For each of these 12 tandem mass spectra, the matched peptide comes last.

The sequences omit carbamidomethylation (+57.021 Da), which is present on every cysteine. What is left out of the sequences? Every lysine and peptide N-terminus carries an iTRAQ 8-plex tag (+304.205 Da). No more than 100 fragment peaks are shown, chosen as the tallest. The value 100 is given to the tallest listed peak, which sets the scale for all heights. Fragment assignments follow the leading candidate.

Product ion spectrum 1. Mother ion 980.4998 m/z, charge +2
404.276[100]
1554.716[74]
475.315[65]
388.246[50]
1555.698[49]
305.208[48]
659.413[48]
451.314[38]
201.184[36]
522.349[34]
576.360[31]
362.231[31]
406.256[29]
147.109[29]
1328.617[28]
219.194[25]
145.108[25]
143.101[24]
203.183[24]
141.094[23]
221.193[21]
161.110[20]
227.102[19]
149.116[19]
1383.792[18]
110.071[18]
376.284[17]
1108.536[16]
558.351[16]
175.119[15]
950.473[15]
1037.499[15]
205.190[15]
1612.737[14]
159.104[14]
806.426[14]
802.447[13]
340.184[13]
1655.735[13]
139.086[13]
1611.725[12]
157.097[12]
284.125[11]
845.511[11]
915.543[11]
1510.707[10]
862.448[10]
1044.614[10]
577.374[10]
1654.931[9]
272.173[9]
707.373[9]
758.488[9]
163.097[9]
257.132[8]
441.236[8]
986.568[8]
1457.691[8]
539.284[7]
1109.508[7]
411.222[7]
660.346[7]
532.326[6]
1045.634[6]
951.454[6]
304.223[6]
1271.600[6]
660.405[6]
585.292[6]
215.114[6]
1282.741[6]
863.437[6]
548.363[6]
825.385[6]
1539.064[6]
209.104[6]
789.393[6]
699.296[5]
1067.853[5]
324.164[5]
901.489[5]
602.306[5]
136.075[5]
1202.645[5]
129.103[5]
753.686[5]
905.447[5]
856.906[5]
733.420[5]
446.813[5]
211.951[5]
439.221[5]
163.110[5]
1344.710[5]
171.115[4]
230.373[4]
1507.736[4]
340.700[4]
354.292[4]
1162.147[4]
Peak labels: y1 (175.12), y8 (806.43), y10 (950.47), y11 (1037.50), y12 (1108.54), y13 (1271.60), y14 (1328.62), y16 (1554.72), b1 (406.26), y2-NH3 (215.11), y6-NH3 (585.29), y8-NH3 (789.39), a2 (475.32), int PEG (284.13), imm. Y (136.08)
Proposed peptides:
* TPEGYASGSFGPTTAGR [0.90]

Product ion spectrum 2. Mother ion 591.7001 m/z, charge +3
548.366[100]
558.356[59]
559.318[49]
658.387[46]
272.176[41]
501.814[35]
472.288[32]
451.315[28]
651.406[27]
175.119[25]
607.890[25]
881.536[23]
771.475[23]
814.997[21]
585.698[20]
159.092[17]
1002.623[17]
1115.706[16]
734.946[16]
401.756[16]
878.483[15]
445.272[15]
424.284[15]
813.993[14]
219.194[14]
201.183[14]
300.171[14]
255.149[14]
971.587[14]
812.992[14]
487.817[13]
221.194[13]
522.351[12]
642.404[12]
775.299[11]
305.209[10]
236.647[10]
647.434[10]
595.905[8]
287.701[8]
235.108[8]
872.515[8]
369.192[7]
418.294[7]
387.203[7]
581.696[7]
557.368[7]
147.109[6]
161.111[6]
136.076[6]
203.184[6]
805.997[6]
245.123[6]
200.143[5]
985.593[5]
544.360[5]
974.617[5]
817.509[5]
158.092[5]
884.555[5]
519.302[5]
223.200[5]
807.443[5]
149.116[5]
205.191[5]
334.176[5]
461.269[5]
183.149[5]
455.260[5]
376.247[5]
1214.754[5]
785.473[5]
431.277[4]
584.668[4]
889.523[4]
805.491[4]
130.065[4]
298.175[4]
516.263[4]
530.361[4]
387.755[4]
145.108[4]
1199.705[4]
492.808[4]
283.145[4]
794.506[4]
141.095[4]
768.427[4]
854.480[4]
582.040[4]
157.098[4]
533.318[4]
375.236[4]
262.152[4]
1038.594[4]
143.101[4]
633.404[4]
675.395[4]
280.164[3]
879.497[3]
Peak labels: y1 (175.12), y2 (262.15), y3 (375.24), y4 (472.29), y4²⁺ (236.65), y5 (559.32), y5²⁺ (280.16), y6 (658.39), y7 (771.48), y8 (884.56), y9 (971.59), y11 (1199.71), b1 (418.29), b2²⁺ (287.70), b4²⁺ (401.76), b5²⁺ (445.27), b6 (1002.62), b6²⁺ (501.81), b7 (1115.71), b7²⁺ (558.36), b8²⁺ (607.89), b9²⁺ (651.41), y1-NH3 (158.09), y2-NH3 (245.12), y4-NH3 (455.26), b2-NH3 (557.37), b4-NH3 (785.47), b5-NH3 (872.52), b6-NH3 (985.59), b6-H2O²⁺ (492.81), b9-H2O²⁺ (642.40), precursor-H2O³⁺ (585.70), int SPI (298.18)
Proposed peptides:
* IRVESLLVSPISR [0.99]

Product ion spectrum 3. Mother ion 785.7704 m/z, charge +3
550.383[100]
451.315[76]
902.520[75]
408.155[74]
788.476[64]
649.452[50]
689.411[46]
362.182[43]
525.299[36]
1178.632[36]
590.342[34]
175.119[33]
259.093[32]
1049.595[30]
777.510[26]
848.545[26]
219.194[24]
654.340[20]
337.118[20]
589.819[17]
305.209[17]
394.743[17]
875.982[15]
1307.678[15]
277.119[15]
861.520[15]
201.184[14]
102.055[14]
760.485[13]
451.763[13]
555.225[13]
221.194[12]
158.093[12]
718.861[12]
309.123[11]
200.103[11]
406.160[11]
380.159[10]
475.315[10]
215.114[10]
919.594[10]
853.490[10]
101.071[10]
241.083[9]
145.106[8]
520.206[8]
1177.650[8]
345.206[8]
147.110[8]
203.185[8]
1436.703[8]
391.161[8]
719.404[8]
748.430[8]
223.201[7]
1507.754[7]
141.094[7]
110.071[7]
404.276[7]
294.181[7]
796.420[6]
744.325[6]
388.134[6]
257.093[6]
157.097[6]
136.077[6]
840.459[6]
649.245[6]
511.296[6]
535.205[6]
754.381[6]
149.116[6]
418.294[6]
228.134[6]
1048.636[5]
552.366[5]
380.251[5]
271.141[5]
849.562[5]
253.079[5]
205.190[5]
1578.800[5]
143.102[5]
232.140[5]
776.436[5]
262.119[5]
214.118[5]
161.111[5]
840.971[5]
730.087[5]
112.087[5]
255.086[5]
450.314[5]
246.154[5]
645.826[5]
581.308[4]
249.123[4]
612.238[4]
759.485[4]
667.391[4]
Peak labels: y1 (451.32), y2 (550.38), y3 (649.45), y4 (777.51), y5 (848.55), y6 (919.59), y7 (1048.64), b2 (475.32), b3 (590.34), b4 (689.41), b5 (788.48), b6 (902.52), b7 (1049.60), b8 (1178.63), b9 (1307.68), b10 (1436.70), b11 (1507.75), b12 (1578.80), y4-NH3 (760.49), int AQ (200.10), int VN (214.12), int QV (228.13), int EE-H2O (241.08), int FE-CO (249.12), int EE (259.09), int NF (262.12), int AAQ (271.14), int FE (277.12), int EEE (388.13), int NFE (391.16), int FEE (406.16), int FEEE (535.21), imm. Q (101.07), imm. E (102.06), intact tag (305.21)
Proposed peptides:
* GLDVVNFEEEAAQVVK [0.99]

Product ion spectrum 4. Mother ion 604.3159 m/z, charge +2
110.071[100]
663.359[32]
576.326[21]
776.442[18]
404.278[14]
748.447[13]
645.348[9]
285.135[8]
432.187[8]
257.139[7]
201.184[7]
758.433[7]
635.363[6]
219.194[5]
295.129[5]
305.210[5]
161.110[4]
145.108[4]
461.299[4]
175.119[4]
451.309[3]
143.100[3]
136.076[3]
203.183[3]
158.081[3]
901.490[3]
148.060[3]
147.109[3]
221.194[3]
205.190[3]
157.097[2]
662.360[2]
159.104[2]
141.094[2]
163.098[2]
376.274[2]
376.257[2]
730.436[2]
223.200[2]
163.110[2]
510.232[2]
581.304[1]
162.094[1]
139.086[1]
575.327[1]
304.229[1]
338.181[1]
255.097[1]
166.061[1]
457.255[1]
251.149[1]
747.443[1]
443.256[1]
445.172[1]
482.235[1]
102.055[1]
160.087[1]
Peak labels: y1 (148.06), y2 (295.13), y3 (432.19), b1 (404.28), b2 (461.30), b3 (576.33), b4 (663.36), b5 (776.44), b6²⁺ (457.26), b4-H2O (645.35), b5-H2O (758.43), a4 (635.36), a5 (748.45), int LH (251.15), int HF-CO (257.14), int HF (285.14), int SLH (338.18), imm. E (102.06), imm. H (110.07), intact tag (305.21)
Proposed peptides:
* VGDSLHFE [0.99]

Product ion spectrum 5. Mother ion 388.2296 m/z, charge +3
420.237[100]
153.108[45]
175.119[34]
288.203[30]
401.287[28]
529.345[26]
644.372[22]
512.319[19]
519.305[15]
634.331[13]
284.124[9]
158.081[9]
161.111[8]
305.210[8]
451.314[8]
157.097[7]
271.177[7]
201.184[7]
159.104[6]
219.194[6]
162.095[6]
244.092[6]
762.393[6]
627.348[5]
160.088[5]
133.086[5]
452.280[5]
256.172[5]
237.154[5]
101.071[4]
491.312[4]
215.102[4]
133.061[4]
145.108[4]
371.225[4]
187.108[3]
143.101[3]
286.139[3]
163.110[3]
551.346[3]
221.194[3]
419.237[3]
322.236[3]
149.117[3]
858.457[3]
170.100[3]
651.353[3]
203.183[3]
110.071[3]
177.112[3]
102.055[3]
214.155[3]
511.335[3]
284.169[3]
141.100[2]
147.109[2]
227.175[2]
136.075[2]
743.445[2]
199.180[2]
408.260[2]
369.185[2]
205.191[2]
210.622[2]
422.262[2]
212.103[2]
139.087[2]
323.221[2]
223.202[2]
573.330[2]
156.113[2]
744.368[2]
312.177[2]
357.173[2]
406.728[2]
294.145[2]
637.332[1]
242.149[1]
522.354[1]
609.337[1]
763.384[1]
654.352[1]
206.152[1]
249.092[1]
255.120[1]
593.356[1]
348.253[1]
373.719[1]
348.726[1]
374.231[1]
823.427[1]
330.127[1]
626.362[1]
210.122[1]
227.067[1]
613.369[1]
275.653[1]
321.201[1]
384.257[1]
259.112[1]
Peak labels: y1 (175.12), y2 (288.20), y3 (401.29), y4 (529.35), y5 (644.37), y6 (743.45), b1 (420.24), b2 (519.31), b3 (634.33), b4 (762.39), y2-NH3 (271.18), y3-NH3 (384.26), y4-H2O (511.34), y4-NH3 (512.32), y5-H2O (626.36), y5-NH3 (627.35), b5-NH3 (858.46), a2 (491.31), int VD-CO (187.11), int II-CO (199.18), int QI-CO (214.16), int VD (215.10), int II (227.18), int QI (242.15), int DQ (244.09), imm. Q (101.07), intact tag (305.21)
Proposed peptides:
* DVDQIIR [0.99]

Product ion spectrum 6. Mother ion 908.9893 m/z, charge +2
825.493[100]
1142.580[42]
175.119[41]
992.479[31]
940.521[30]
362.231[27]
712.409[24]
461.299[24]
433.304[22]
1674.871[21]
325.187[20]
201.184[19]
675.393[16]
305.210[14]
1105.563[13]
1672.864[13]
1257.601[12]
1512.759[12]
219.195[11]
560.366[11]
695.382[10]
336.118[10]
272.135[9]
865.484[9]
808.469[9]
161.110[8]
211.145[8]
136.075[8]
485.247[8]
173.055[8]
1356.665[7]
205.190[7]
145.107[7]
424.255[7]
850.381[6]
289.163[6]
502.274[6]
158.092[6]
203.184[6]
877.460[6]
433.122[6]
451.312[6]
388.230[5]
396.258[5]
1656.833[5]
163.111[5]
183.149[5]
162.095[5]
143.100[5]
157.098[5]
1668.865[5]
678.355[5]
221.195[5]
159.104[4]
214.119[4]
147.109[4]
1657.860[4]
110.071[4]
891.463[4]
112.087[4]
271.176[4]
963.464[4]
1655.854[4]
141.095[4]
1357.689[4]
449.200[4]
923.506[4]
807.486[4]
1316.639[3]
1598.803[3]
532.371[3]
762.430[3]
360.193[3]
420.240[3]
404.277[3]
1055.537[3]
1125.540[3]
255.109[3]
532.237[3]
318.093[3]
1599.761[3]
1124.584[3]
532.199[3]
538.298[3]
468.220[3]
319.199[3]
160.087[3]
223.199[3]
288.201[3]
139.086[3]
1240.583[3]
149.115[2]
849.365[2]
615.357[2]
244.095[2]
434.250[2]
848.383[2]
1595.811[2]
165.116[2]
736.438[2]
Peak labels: y1 (175.12), y2 (289.16), y3 (388.23), y4 (502.27), y5 (615.36), y6 (712.41), y7 (825.49), y8 (940.52), y9 (1055.54), y10 (1142.58), y11 (1257.60), y12 (1356.67), b1 (362.23), b2 (461.30), b3 (560.37), b4 (675.39), b5 (762.43), b6 (877.46), b7 (992.48), b8 (1105.56), y1-NH3 (158.09), y2-NH3 (272.14), y4-NH3 (485.25), y6-NH3 (695.38), y7-NH3 (808.47), y8-NH3 (923.51), y10-H2O (1124.58), y10-NH3 (1125.54), y11-NH3 (1240.58), a2 (433.30), a3 (532.37), int LP-CO (183.15), int LP (211.15), int NV (214.12), int DSD (318.09), int PLN (325.19), int PLNV (424.26), int DSDD (433.12), int PLNVN (538.30), imm. R-NH3 (112.09), intact tag (305.21)
Proposed peptides:
* GVVDSDDLPLNVNR [0.99]

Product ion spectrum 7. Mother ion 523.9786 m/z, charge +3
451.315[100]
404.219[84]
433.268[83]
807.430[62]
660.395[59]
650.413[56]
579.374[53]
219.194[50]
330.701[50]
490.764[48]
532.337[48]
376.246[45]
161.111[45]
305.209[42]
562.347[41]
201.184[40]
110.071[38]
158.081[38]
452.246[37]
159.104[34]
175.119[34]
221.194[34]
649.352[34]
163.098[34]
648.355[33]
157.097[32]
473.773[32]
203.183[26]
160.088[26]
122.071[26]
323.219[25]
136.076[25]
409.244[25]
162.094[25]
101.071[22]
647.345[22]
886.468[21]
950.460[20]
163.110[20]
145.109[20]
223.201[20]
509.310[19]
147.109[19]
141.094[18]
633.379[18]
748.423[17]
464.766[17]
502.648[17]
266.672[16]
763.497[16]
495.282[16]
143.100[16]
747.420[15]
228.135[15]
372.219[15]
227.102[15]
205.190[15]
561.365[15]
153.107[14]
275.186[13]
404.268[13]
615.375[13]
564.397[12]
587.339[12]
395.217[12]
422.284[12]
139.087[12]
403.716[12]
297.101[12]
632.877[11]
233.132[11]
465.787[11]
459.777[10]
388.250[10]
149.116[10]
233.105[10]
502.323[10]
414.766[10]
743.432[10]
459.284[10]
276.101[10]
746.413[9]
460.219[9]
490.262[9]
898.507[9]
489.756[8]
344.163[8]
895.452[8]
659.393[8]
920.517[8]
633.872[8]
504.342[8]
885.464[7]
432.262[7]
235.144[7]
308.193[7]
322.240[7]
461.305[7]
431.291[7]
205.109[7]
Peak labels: y1 (451.32), y2 (579.37), y3 (650.41), y4 (763.50), b1 (433.27), b2 (532.34), b3 (660.40), b4 (807.43), b5 (920.52), y2-H2O (561.37), y2-NH3 (562.35), y3-NH3 (633.38), b4-CH4SO (743.43), a2 (504.34), precursor-CH4SO³⁺ (502.65), int QM[Oxidation]LA (460.22), imm. Q (101.07), intact tag (305.21)
Proposed peptides:
* QVQM[Oxidation]LAQK [0.99]

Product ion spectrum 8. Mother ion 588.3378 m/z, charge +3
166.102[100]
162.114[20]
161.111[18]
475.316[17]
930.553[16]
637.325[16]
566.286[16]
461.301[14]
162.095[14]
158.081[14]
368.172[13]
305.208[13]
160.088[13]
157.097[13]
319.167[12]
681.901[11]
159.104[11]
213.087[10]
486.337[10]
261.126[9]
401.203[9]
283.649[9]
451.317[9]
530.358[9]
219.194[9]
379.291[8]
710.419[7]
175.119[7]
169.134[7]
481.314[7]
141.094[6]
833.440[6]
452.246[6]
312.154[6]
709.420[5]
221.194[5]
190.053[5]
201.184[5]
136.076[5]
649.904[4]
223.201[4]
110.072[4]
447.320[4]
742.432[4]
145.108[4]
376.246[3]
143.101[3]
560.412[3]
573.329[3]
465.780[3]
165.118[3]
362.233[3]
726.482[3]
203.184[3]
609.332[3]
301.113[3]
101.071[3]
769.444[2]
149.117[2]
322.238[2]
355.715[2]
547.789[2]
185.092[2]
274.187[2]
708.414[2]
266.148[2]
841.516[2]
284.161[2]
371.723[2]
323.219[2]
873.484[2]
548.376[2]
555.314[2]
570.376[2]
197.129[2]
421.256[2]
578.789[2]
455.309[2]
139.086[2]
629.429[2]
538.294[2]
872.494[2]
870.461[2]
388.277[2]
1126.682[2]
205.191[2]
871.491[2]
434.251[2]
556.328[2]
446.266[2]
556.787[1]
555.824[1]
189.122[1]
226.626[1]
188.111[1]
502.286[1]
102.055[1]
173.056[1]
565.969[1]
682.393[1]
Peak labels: y2 (189.12), y4 (401.20), y6 (930.55), y6²⁺ (465.78), y8 (1126.68), b1 (452.25), b2 (566.29), b3 (637.33), b5 (833.44), b7²⁺ (681.90), b3-CH4SO (573.33), b5-CH4SO (769.44), a2 (538.29), a3 (609.33)
Proposed peptides:
* M[Oxidation]NAPVPKPDVA [0.90]

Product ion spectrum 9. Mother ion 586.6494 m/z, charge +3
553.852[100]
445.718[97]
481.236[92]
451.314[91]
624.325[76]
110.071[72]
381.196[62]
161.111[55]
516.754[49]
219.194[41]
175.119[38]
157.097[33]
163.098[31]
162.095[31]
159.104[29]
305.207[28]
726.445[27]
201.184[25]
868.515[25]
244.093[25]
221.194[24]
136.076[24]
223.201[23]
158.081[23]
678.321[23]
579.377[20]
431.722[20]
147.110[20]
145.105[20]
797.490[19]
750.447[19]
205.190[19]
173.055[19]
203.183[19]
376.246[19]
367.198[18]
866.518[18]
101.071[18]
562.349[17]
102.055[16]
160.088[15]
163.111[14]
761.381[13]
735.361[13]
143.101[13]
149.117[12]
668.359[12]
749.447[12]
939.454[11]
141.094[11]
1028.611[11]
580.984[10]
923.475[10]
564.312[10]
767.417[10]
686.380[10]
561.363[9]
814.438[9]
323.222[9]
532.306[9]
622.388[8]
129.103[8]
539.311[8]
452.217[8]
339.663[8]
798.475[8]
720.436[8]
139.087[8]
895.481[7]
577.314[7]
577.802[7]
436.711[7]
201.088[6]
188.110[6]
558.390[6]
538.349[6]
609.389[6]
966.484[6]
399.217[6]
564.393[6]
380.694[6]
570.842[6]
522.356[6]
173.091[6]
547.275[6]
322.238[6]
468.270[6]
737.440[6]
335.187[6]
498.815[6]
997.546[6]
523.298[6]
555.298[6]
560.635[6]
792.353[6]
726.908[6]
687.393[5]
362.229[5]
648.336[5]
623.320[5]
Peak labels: y1 (451.31), y2 (579.38), y3 (726.45), y4 (797.49), y5 (868.52), y6 (997.55), b1 (362.23), b3 (624.33), b4 (761.38), b4²⁺ (381.20), b5²⁺ (445.72), b6²⁺ (481.24), b7²⁺ (516.75), y2-H2O (561.36), y2-NH3 (562.35), b5-H2O²⁺ (436.71), precursor-NH3³⁺ (580.98), imm. Q (101.07), imm. E (102.06), imm. H (110.07)
Proposed peptides:
* GFDHEAAFQK [0.99]

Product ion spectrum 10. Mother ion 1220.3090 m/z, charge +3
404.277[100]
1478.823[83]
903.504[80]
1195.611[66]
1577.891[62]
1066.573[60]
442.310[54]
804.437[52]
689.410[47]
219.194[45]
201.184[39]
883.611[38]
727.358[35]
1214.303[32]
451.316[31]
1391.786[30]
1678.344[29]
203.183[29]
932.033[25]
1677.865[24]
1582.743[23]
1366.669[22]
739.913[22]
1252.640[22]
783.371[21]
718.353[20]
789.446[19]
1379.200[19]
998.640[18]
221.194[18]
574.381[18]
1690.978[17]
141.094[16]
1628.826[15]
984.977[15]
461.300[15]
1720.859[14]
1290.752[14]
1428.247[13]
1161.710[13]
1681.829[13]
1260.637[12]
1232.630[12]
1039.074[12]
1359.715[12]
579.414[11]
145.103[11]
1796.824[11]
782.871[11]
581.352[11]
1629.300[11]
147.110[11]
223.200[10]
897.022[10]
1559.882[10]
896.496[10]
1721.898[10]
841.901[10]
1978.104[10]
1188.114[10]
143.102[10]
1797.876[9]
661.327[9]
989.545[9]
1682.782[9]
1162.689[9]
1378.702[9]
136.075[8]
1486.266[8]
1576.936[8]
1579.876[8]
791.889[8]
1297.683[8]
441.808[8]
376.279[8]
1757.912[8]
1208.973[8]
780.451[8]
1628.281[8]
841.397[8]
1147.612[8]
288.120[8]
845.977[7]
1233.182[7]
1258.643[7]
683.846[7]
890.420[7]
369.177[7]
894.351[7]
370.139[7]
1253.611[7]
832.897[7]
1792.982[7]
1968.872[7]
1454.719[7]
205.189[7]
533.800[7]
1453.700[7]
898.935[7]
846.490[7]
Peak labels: y1 (451.32), y2 (883.61), y2²⁺ (442.31), y3 (998.64), y4 (1161.71), y4²⁺ (581.35), y5 (1290.75), y6 (1391.79), y7 (1478.82), y7²⁺ (739.91), y8 (1577.89), y8²⁺ (789.45), y9 (1690.98), y11²⁺ (932.03), y12 (1978.10), y12²⁺ (989.55), y13²⁺ (1039.07), y17²⁺ (1232.63), y19²⁺ (1378.70), y20²⁺ (1428.25), b1 (404.28), b2 (461.30), b3 (574.38), b4 (689.41), b5 (804.44), b6 (903.50), b7 (1066.57), b8 (1195.61), b9 (1252.64), b10 (1366.67), b11 (1453.70), b12 (1582.74), b13 (1681.83), b14 (1796.82), y8-H2O (1559.88), y8-H2O²⁺ (780.45), a1 (376.28), precursor-H2O³⁺ (1214.30), int DAT (288.12), imm. Y (136.08), y19²⁺+i (1379.20)
Proposed peptides:
* VGLDDVYEGNSEVDATIVSTEYDKK [0.99]

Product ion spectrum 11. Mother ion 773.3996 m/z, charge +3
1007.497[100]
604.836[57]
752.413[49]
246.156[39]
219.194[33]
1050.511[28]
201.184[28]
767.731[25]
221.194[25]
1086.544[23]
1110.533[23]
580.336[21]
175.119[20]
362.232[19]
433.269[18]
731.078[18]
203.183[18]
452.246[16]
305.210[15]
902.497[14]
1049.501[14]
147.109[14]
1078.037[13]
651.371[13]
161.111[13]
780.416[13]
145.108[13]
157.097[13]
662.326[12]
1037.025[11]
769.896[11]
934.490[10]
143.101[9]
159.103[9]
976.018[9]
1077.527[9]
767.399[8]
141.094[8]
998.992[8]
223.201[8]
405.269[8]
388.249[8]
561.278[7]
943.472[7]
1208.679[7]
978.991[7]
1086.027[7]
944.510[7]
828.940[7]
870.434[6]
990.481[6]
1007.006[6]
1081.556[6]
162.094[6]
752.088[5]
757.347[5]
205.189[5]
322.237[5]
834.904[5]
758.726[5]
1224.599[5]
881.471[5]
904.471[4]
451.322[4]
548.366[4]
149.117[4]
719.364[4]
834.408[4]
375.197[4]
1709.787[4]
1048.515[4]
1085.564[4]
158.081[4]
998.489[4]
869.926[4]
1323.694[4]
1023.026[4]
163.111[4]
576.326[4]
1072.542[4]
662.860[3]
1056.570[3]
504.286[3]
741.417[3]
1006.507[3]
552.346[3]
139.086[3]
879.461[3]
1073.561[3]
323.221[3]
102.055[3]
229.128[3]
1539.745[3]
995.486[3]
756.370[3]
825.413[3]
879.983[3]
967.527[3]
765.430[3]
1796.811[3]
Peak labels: y1 (175.12), y2 (246.16), y3 (375.20), y4 (561.28), y5 (662.33), y7²⁺ (576.33), y8 (1208.68), y8²⁺ (604.84), y9 (1323.69), y10²⁺ (719.36), y11²⁺ (769.90), y12²⁺ (834.41), y13²⁺ (869.93), y14²⁺ (943.47), y15²⁺ (978.99), b1 (362.23), b2 (433.27), b3 (580.34), b4 (651.37), b5 (780.42), b6 (881.47), b8 (1110.53), b10 (1224.60), b11²⁺ (828.94), b12²⁺ (879.46), b14²⁺ (1037.03), b15²⁺ (1072.54), y2-NH3 (229.13), y12-H2O²⁺ (825.41), a2 (405.27), a3 (552.35), precursor-H2O³⁺ (767.40), precursor-NH3³⁺ (767.73), imm. E (102.06), intact tag (305.21), y12²⁺+i (834.90), y13²⁺+i (870.43)
Proposed peptides:
* GAFAETNDGGKTWEAR [0.99]

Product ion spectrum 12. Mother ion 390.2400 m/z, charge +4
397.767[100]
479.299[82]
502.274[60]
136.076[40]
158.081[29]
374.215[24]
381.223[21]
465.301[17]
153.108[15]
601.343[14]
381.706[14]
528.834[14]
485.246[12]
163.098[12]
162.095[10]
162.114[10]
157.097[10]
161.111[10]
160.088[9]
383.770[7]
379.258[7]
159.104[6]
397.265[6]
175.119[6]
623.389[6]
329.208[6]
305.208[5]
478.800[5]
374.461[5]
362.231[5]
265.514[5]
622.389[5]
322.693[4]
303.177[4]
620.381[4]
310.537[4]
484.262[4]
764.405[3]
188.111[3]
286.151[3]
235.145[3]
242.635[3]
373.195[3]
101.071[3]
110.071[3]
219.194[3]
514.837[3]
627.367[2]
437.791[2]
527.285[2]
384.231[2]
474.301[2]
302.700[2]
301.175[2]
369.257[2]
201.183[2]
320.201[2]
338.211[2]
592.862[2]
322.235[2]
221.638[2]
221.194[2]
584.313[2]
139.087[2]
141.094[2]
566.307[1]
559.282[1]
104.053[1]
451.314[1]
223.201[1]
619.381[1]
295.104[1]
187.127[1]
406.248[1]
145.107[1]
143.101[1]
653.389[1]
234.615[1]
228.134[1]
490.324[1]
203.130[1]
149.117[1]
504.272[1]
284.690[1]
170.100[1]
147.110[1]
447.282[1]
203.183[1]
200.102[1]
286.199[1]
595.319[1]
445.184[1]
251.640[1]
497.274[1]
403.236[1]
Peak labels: y1 (175.12), y2 (303.18), y3 (374.22), y4 (502.27), y4²⁺ (251.64), y5 (601.34), y5²⁺ (301.18), y6 (764.41), b1 (362.23), b2²⁺ (397.77), b3²⁺ (479.30), b4²⁺ (528.83), b5²⁺ (592.86), y2-NH3 (286.15), y4-H2O (484.26), y4-NH3 (485.25), y5-NH3 (584.31), b6-H2O²⁺ (619.38), int QA (200.10), int VQ (228.13), imm. Q (101.07), imm. Y (136.08)
Proposed peptides:
* GKYVQAQR [0.99]

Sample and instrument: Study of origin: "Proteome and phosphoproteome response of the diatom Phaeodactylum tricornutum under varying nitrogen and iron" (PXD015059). In terms of species, the sample is from Phaeodactylum tricornutum. The diatom Phaeodactylum tricornutum was grown under varying iron levels over a diel cycle, or under short-term nitrogen changes with different nitrogen sources. The proteome and phosphoproteome were profiled with iTRAQ labelling to find phosphorylation changes tied to nutrient status. Cleaved with trypsin. Mass spectrometer: LTQ Orbitrap Velos.